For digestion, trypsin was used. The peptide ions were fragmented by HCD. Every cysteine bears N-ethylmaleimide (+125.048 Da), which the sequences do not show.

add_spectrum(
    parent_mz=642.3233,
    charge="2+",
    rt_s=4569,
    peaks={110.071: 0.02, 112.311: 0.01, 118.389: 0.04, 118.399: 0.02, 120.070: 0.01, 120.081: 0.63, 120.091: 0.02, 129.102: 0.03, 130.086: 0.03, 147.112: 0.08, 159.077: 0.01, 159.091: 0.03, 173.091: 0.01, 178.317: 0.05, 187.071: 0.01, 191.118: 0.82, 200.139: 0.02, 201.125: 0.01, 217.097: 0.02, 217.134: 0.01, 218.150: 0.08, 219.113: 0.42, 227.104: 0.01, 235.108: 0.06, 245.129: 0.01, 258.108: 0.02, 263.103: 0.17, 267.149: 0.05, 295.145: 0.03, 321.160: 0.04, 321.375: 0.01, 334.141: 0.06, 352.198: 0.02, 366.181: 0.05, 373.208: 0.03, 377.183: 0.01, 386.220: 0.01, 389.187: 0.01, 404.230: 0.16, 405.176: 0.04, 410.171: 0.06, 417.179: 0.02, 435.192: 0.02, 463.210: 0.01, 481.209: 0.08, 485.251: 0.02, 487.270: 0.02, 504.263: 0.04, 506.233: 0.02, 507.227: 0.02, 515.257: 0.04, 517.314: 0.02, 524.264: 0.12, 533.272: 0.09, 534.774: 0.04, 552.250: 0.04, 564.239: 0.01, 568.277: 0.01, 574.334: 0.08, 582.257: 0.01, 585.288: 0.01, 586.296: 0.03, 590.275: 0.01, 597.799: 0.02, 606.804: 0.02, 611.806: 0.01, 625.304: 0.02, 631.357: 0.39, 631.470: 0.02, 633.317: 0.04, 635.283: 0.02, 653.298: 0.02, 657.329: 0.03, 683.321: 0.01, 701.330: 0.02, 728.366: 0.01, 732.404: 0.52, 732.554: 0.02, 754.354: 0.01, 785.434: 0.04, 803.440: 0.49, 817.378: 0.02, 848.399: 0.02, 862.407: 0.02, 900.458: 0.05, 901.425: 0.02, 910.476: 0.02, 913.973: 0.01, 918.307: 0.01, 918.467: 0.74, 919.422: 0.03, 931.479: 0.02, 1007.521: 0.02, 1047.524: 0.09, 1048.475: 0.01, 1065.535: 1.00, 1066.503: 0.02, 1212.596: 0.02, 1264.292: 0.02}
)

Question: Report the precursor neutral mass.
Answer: Result 1282.632 Da; calc: (m/z − 1.00728) × 2.

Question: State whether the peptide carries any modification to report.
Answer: No, nothing to report.

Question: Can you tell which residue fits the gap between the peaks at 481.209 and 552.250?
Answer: Observed difference: 71.041. Matching residue: alanine (A). Residue mass: 71.037.

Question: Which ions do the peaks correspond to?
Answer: 120.081 imm. F | 129.102 y1-H2O | 130.086 y1-NH3 | 147.112 y1 | 159.077 int. TG | 159.091 imm. W | 173.091 int. AT | 187.071 int. DA | 191.118 a2 | 200.139 y2-H2O | 201.125 y2-NH3 | 218.150 y2 | 219.113 b2 | 235.108 int. FD-CO | 263.103 int. FD | 267.149 int. FF-CO | 295.145 int. FF | 334.141 int. FDA | 366.181 b3 | 386.220 y3-H2O | 404.230 y3 | 410.171 int. FFD | 481.209 b4 | 517.314 y4 | 524.264 y10-H2O++ | 533.272 y10++ | 552.250 b5 | 574.334 y5 | 597.799 y11-H2O++ | 606.804 y11++ | 631.357 y6 | 633.317 parent-H2O++ | 635.283 b6-H2O | 653.298 b6 | 732.404 y7 | 785.434 y8-H2O | 803.440 y8 | 862.407 b9-H2O | 900.458 y9-H2O | 918.467 y9 | 1047.524 y10-H2O | 1065.535 y10 | 1066.503 b10 | 1212.596 y11

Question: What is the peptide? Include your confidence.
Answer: AFFDATGGLWAK
Estimated probability: 99%

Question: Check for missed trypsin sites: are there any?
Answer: Count: 0.